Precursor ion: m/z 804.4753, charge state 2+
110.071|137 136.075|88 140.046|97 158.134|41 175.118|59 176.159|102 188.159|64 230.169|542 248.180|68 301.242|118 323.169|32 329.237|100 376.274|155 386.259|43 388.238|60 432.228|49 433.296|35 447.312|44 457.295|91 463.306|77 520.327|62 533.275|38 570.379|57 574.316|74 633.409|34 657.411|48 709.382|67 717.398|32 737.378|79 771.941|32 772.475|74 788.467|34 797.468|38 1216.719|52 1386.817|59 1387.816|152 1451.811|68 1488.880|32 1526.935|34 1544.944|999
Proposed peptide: [+229.1629]-VGALSVEM[+15.9949]ISK[+229.1629]
Probability: 99%
PTMs: a TMT 6/10/11-plex tag on the N-terminus, oxidation on M8 and a TMT 6/10/11-plex tag on K11
Formula: C65[13C]8H128N14[15N]2O21S
Calculated mass: 1606.9370 Da
Error: -0.6 ppm
Share of listed intensity explained: 33%
Backbone bonds with an ion: 7 of 10
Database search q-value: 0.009
Observed mass: 1606.936 Da
Stretches of unproven order: V6-I9
Peak labels:
ion	m/z
cleaved tag	230.169
a(1)	301.242
b(1)	329.237
y(1)	376.274
b(2)	386.259
b(3)	457.295
y(2)	463.306
b(4)	570.379
b(5)	657.411
parent-CH4SO++	772.475
y(5)-CH4SO	788.467

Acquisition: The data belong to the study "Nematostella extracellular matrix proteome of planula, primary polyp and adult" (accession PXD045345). The sample analysed here came from Nematostella vectensis. The sample: material: decellularized mesoglea (extracellular matrix). Cleavage enzyme: trypsin. Instrument | Q Exactive.